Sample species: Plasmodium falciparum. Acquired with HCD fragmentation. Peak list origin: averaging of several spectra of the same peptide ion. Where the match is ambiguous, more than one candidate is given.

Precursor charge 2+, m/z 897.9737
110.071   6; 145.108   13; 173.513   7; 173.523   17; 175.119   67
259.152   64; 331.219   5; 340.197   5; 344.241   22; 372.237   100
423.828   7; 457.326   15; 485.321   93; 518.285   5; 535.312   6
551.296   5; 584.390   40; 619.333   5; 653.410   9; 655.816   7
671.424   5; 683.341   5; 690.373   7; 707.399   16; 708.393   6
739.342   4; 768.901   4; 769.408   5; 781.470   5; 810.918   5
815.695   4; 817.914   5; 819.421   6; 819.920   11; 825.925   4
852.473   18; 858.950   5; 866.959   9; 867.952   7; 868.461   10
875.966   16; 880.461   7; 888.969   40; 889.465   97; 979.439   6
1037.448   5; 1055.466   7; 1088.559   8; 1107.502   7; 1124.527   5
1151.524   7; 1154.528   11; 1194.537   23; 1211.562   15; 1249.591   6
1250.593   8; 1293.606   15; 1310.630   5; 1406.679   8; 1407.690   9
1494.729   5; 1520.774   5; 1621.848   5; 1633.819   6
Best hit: [iTRAQ4plex]-NIIVSQC[Carbamidomethyl]EATGFRR [firm, 99%]
Molecular formula: C73[13C]3H127N24[15N]O23S
Calculated mass: 1793.9328 Da
Share of listed intensity explained: 77%
Bonds covered: 9 of 13
Protein match: Aminopeptidase N (M1AAP, O96935)
Position in protein: 312-325
Species: Plasmodium falciparum
Residues whose order the peaks leave open: Q6-E8, A9-T10, G11-F12
Labelled peaks:
b2+ 372.237
precursor-NH3++ 889.465
b3+ 485.321
y1+ 175.119
b1+ 259.152
b4+ 584.390
precursor-H2O++ 888.969
y10-NH3+ 1194.537
a2+ 344.241
y6+ 707.399
y10+ 1211.562
a3+ 457.326
y11-NH3+ 1293.606
tag ion 145.108
y12-NH3+ 13C 1407.690
b5-H2O+ 653.410
y12-NH3+ 1406.679
b8+ 1088.559
y11++ 655.816
y9-NH3+ 1107.502
y6-NH3+ 690.373
y8-NH3+ 979.439
y4+ 535.312
y6+ 13C 708.393
b5+ 671.424
y11+ 1310.630
y9+ 1124.527
b6-H2O+ 781.470
y2+ 331.219
b13++ 810.918
y13++ 13C 769.408
y4-NH3+ 518.285
y5-NH3+ 619.333
y13++ 768.901